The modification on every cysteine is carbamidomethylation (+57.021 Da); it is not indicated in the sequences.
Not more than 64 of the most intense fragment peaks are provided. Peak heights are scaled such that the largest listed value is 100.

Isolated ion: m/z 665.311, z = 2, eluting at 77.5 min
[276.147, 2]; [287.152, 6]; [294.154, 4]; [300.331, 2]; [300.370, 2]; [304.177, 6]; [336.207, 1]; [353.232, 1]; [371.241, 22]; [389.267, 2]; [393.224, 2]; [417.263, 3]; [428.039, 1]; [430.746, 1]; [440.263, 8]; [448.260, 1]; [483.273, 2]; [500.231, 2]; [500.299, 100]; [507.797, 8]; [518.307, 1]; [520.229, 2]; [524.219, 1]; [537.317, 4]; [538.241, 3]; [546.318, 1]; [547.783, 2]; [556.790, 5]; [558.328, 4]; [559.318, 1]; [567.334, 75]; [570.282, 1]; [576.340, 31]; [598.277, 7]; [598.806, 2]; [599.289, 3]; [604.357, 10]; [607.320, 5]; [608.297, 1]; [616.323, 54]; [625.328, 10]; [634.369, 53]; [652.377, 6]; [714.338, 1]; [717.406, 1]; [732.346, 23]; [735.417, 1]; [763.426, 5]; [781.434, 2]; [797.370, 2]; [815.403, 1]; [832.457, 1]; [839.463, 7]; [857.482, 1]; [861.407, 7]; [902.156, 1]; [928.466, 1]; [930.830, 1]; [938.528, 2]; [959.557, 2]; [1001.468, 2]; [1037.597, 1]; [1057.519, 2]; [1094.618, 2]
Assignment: FRLT(ph)PPS(ph)PVR (almost certain, 99%)
PTMs: phosphorylation on T4 and phosphorylation on S7
Formula: C54H90N16O19P2
Theoretical neutral mass: 1328.6043 Da
Backbone bonds with an ion: 5 of 9
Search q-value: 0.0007
Protein: Protein phosphatase 1 regulatory subunit 35 (PPP1R35, Q8TAP8)
Interpreted peaks:
ion	m/z
b2-NH3	287.152
b2	304.177
y3-H2O	353.232
y3	371.241
a3	389.267
b3	417.263
y4-H3PO4	440.263
b4-H3PO4	500.299
y4-H2O	520.229
y5-H3PO4	537.317
y4	538.241
a4	570.282
b4	598.277
precursor-H3PO4++	616.323
y6-H3PO4	634.369
y6-H2O	714.338
y6	732.346
b7-H3PO4	861.407
y8-H3PO4	928.466
b9-H3PO4	1057.519

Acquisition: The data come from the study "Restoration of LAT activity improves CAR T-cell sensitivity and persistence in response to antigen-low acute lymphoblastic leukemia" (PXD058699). Sample: Homo sapiens. Conditions of this sample: strain: Jurkat (CD22BBz CAR clone) co-incubated with NALM6; material: cells; time: 15 min co-incubation; extract: phosphopeptides (TiO2 and Fe-NTA enrichment); fraction: high pH fraction 11. The peptides come from proteins digested with trypsin. These are HCD spectra acquired on Q Exactive HF-X.